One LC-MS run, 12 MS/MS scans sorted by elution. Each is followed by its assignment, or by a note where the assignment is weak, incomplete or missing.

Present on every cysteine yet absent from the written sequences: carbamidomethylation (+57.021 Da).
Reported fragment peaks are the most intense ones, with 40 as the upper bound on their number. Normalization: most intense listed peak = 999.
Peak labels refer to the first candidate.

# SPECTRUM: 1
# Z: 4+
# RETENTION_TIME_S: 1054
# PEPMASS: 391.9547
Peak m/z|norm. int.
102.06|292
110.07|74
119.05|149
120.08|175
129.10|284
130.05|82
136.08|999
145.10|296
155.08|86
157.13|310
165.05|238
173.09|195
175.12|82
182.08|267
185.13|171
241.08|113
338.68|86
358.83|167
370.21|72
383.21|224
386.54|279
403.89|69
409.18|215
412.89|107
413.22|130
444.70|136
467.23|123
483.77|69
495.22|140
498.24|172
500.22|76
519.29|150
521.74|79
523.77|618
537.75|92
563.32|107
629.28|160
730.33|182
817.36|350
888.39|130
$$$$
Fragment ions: 182.08: y_1 +Y, 563.32: b_11 2+, 467.23: y_8-H2O 2+, 102.06: imm. E, 136.08: imm. Y
Call: GGKKENLKAAQEEY - 60%

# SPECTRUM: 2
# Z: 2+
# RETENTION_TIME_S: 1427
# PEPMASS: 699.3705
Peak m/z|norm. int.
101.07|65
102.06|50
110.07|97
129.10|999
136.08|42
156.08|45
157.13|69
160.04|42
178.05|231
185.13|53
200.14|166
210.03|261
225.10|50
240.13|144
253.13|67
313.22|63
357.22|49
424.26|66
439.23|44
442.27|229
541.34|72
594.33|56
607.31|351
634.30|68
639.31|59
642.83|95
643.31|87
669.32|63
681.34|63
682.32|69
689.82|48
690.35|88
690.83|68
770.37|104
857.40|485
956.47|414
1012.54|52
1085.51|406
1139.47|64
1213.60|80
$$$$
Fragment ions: 439.23: y_3 +RTY, 669.32: y_5 +TE, 770.37: y_6 +T, 857.40: y_7 +S, 956.47: y_8 +V, 1085.51: y_9 +E, 1213.60: y_10 +K, 607.31: y_10 2+, 642.83: y_11 2+ +A, 185.13: b_2 +IA, 313.22: b_3 +K, 442.27: b_4 +E, 541.34: b_5 +V, 424.26: b_4-H2O, 157.13: a_2, 200.14: internal-AK, 357.22: internal-KEV, 102.06: imm. E, 136.08: imm. Y
Call: IAKEVSTTERTY - 90%
Source protein: FERM, ARHGEF and pleckstrin domain-containing protein 1 (FARP1, Q9Y4F1)

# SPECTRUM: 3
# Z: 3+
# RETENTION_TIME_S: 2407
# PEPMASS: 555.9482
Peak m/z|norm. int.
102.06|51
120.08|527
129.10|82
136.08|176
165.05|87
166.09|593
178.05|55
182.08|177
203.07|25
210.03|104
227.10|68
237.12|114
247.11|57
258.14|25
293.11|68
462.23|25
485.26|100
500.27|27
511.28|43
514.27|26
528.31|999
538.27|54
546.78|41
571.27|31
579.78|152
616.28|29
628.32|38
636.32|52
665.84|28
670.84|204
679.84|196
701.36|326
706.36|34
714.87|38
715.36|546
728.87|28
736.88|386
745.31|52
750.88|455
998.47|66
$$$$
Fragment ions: 166.09: y_1 +F, 237.12: y_2 +A, 579.78: b_10 2+, 636.32: b_11 2+ +I, 679.84: b_12 2+ +S, 715.36: b_13 2+ +A, 750.88: b_14 2+ +A, 571.27: b_10-NH3 2+, 670.84: b_12-H2O 2+, 706.36: b_13-H2O 2+, 102.06: imm. E, 120.08: imm. F
Call: TSRSNAQRQEISAAF - 90%
Source protein: Annexin A5 (ANXA5, P08758)

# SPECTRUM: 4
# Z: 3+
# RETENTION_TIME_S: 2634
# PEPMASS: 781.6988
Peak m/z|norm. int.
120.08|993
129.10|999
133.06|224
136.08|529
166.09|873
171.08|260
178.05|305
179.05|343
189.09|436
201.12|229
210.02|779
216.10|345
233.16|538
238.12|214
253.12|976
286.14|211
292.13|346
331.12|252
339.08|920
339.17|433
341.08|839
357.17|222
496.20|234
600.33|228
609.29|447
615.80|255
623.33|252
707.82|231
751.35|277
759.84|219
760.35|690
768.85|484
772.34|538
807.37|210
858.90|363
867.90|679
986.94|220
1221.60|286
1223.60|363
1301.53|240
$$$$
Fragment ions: 166.09: y_1 +F, 253.12: y_2 +S, 609.29: y_6, 189.09: b_2 +ST, 768.85: b_14 2+, 867.90: b_16 2+ +PT, 171.08: b_2-H2O, 858.90: b_16-H2O 2+, 286.14: internal-TPS, 357.17: internal-TPSA, 120.08: imm. F
Call: STEKESEKTAESQTPTPSATSF - 60%

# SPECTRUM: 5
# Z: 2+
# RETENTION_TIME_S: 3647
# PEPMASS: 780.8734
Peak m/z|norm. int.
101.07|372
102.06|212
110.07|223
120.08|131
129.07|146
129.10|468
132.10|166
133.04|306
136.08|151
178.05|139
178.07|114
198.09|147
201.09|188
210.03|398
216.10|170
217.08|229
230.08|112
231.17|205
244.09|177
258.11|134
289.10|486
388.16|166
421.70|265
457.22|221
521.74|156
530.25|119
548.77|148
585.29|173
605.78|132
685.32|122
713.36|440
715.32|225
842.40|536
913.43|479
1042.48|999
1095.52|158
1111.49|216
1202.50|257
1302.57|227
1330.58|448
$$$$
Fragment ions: 132.10: y_1 +L, 231.17: y_2 +V, 585.29: b_5, 713.36: b_6 +Q, 842.40: b_7 +E, 421.70: b_7 2+, 913.43: b_8 +A, 457.22: b_8 2+, 1042.48: b_9 +E, 521.74: b_9 2+, 1202.50: b_10 +C, 715.32: b_12 2+ +QV, 201.09: internal-EA, 258.11: internal-QE, 289.10: internal-CQ, 388.16: internal-CQV, 101.07: imm. Q, 102.06: imm. E, 133.04: imm. C(cam)
Call: RLDEAQEAECQVL - 90%
Source protein: Serine/threonine-protein kinase TAO1 (TAOK1, Q7L7X3)

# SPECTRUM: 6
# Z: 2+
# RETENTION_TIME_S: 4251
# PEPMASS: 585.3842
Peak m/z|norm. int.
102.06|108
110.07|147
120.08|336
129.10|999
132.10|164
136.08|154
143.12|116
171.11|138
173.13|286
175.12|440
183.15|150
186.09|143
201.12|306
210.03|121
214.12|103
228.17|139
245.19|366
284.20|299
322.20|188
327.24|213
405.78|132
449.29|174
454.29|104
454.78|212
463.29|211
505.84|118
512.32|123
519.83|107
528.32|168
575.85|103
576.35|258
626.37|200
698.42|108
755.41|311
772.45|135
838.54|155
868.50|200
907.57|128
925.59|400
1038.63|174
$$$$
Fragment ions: 132.10: y_1 +L, 245.19: y_2 +L, 228.17: b_2 +KV, 327.24: b_3 +V, 838.54: b_8, 925.59: b_9 +S, 463.29: b_9 2+, 519.83: b_10 2+ +L, 698.42: y_7-NH3, 512.32: y_10-H2O 2+, 907.57: b_9-H2O, 454.29: b_9-H2O 2+, 454.78: b_9-NH3 2+
Call: KVVKVANVSLL - 99%
Source protein: Small ribosomal subunit protein uS12 (RPS23, P62266)

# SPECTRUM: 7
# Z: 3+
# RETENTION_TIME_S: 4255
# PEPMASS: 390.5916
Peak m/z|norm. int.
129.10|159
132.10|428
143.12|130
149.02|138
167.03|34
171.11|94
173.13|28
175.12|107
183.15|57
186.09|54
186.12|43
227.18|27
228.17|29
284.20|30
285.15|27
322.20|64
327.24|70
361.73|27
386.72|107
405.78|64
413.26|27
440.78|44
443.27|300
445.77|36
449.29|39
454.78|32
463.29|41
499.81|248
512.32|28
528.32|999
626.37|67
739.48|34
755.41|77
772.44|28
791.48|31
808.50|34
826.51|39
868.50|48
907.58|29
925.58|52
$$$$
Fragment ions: 132.10: y_1 +L, 228.17: b_2 +KV, 327.24: b_3 +V, 739.48: b_7, 925.58: b_9 +VS, 463.29: b_9 2+, 227.18: y_2-H2O, 826.51: y_8-NH3, 413.26: y_8-H2O 2+, 512.32: y_10-H2O 2+, 361.73: b_7-NH3 2+, 907.58: b_9-H2O, 454.78: b_9-NH3 2+, 285.15: internal-VAN
Call: KVVKVANVSLL - 98%
Source protein: Small ribosomal subunit protein uS12 (RPS23, P62266)

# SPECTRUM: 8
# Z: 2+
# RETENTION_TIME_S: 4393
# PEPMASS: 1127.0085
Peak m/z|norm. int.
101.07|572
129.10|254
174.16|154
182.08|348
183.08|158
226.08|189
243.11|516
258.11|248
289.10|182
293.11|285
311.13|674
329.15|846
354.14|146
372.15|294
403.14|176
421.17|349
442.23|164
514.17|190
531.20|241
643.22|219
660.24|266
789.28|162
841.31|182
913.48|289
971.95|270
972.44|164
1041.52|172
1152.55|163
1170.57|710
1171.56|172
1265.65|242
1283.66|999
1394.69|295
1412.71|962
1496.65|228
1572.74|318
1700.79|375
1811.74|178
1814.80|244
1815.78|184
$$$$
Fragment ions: 182.08: y_1 +Y, 841.31: y_6, 1496.65: y_11, 329.15: b_3 +EAQ, 442.23: b_4 +I, 913.48: b_8, 1041.52: b_9 +Q, 1170.57: b_10 +E, 1283.66: b_11 +I, 1412.71: b_12 +E, 1572.74: b_13 +C, 1700.79: b_14 +Q, 971.95: b_16 2+ +NQ, 293.11: y_2-H2O, 421.17: y_3-H2O, 183.08: b_2-H2O, 311.13: b_3-H2O, 1152.55: b_10-H2O, 1265.65: b_11-H2O, 1394.69: b_12-H2O, 243.11: internal-QN, 258.11: internal-QE, 289.10: internal-CQ, 354.14: internal-NQE-H2O, 372.15: internal-NQE, 403.14: internal-CQN, 531.20: internal-CQNQ, 101.07: imm. Q
Call: EAQITDVRQEIECQNQEY - 99%
Source protein: Keratin, type I cytoskeletal 9 (KRT9, P35527)

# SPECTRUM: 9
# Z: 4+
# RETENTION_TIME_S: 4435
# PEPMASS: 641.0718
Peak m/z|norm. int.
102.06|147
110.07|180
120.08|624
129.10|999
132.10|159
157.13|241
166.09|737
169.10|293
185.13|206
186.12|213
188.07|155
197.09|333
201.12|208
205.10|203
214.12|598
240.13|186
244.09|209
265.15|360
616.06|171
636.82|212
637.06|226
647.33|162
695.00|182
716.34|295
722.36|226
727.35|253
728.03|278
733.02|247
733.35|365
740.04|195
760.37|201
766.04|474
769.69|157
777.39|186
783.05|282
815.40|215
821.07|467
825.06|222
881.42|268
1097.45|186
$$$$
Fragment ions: 166.09: y_1 +F, 265.15: y_2 +V, 881.42: y_8, 214.12: b_2 +VN, 197.09: b_2-NH3, 186.12: a_2, 636.82: prec-NH3 4+, 102.06: imm. E, 110.07: imm. H, 120.08: imm. F, 637.06: prec-NH3 4+ isotope
Call: VNEEDHLRVISMEKGGNMKEVF - 60%

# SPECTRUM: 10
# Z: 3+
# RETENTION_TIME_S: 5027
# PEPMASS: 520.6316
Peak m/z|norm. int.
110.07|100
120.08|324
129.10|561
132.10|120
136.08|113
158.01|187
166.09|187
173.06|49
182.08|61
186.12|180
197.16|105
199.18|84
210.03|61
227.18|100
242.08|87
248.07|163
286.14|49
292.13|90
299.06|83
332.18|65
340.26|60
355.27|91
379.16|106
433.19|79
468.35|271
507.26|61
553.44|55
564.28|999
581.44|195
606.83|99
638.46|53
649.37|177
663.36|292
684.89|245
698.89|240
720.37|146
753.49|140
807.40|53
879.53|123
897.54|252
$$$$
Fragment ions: 132.10: y_1 +L, 292.13: y_2 +C, 379.16: y_3 +S, 507.26: y_4 +K, 564.28: y_5 +G, 332.18: y_6 2+ +V, 720.37: y_7 +G, 807.40: y_8 +S, 355.27: b_3 +KLL, 468.35: b_4 +L, 581.44: b_5 +I, 638.46: b_6 +G, 753.49: b_7 +D, 897.54: b_9 +SG, 879.53: b_9-H2O, 553.44: a_5, 173.06: internal-GD, 186.12: internal-GK, 199.18: internal-LL-CO, 227.18: internal-LL, 248.07: internal-SC, 286.14: internal-IGD, 340.26: internal-LLL, 433.19: internal-GKSC
Call: KLLLIGDSGVGKSCL - 98%

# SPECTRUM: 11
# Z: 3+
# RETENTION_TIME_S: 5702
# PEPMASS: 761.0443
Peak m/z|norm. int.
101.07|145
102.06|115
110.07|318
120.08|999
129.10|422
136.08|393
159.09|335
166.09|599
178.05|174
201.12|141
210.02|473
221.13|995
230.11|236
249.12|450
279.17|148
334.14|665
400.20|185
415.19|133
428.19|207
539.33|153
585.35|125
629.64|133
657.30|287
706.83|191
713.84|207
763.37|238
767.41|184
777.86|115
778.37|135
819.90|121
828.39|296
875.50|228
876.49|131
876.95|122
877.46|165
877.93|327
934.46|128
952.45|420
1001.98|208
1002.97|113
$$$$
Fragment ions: 166.09: y_1 +F, 279.17: y_2 +L, 249.12: b_2 +TF, 952.45: b_18 2+, 1001.98: b_19 2+ +V, 221.13: a_2, 230.11: internal-TQ, 101.07: imm. Q, 110.07: imm. H, 120.08: imm. F, 136.08: imm. Y
Call: TFTQIAADRVAAADGHYDVLF - 60%

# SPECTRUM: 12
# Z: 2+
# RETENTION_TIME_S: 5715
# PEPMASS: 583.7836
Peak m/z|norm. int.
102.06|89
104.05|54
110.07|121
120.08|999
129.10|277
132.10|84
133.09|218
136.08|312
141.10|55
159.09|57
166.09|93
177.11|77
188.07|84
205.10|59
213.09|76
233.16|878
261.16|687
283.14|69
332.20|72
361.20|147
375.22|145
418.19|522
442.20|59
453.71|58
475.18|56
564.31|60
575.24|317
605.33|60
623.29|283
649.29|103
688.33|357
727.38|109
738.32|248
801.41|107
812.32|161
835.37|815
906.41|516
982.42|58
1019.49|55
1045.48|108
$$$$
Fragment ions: 205.10: y_1 +W, 361.20: y_2 +R, 623.29: y_4 +FD, 738.32: y_5 +D, 835.37: y_6 +P, 418.19: y_6 2+, 906.41: y_7 +A, 453.71: y_7 2+, 1019.49: y_8 +L, 261.16: b_2 +FL, 332.20: b_3 +A, 233.16: a_2, 213.09: internal-PD, 475.18: internal-PDFD, 120.08: imm. F, 159.09: imm. W
Call: FLAPDFDRW - 99%
Source protein: Very-long-chain (3R)-3-hydroxyacyl-CoA dehydratase 3 (HACD3, Q9P035)

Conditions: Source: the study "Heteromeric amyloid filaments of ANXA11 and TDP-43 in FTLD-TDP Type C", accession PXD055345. Material from Homo sapiens was analysed. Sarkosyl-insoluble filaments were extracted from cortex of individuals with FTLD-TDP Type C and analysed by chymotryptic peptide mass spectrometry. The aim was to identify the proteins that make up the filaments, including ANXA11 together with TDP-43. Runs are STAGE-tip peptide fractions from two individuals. Conditions of this sample: material: prefrontal cortex, sarkosyl-insoluble filament extract; clinical group: FTLD-TDP type C; extract: sarkosyl-insoluble, chymotrypsin digest; fraction: 1. Proteins were proteolysed with chymotrypsin. For these measurements the instrument was Q Exactive Plus and fragmentation was done by HCD.